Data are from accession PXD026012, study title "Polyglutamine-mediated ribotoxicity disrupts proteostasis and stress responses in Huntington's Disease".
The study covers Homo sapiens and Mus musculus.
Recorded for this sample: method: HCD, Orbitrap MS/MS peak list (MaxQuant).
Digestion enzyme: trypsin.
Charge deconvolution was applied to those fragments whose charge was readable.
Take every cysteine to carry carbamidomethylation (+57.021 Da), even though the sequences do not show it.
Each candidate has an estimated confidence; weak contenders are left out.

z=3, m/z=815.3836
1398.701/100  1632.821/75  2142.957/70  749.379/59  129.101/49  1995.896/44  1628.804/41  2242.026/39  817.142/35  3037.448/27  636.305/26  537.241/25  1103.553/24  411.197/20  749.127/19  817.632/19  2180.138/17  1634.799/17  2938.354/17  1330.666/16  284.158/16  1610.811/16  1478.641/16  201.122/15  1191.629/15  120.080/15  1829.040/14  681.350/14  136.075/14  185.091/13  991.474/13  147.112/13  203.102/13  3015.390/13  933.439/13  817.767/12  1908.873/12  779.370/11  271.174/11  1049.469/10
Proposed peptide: TTVFSCNLGEK(cr)FDETTADGRK
Reliability: 30%
Observed mass: 2443.129 Da
Labelled peaks: 120.080 (immonium F), 129.101 (y1-H2O), 147.112 (y1), 185.091 (b2-H2O), 203.102 (b2), 284.158 (b3-H2O), 1634.799 (y14), 1908.873 (y16), 1995.896 (y17), 2142.957 (y18), 2242.026 (y19)